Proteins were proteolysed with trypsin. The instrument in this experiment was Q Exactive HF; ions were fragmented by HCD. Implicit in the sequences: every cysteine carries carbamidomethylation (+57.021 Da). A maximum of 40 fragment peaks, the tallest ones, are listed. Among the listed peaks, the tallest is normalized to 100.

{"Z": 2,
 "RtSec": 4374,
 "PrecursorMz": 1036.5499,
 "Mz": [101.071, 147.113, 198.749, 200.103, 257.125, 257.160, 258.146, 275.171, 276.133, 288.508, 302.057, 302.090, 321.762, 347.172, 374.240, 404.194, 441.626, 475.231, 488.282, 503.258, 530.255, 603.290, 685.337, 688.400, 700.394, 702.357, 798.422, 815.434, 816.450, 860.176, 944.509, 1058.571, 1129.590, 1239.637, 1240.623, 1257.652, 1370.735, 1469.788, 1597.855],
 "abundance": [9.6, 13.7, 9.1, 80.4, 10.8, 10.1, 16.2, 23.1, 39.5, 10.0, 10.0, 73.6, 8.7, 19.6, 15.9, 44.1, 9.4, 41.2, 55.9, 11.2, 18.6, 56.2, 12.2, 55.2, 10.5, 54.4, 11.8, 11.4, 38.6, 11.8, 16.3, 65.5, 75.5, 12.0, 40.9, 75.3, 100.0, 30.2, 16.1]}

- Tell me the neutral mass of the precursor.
  Subtract 1.00728 from the m/z and multiply the result by 2: 2071.085 Da.

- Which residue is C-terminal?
  Lysine [K].

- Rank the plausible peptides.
  1. AQFQQVLQANQQSLNVQK 0.99

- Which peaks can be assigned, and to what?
  101.071: Q immonium, 147.113: y1, 200.103: b2, 257.125: int QQ, 257.160: y2-H2O, 258.146: y2-NH3, 275.171: y2, 276.133: int QF, 347.172: b3, 374.240: y3, 404.194: int QFQ, 475.231: b4, 488.282: y4, 503.258: int FQQV, 603.290: b5, 685.337: b6-NH3, 688.400: y6, 702.357: b6, 798.422: b7-NH3, 815.434: b7, 816.450: y7, 944.509: y8, 1058.571: y9, 1129.590: y10, 1239.637: y11-H2O, 1240.623: y11-NH3, 1257.652: y11, 1370.735: y12, 1469.788: y13, 1597.855: y14

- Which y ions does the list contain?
  y1, y2, y3, y4, y6, y7, y8, y9, y10, y11, y12, y13 and y14.

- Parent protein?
  ABC transporter permease (BSQ49_01310, A0A3Q8CS35, Liquorilactobacillus hordei), residues 121 to 138.

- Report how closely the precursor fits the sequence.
  The expected m/z is 1036.5478, making the error +2.0 ppm.

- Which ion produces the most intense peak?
  m/z 1370.735 = y12; the last 12 residues (LQANQQSLNVQK), charge 1+.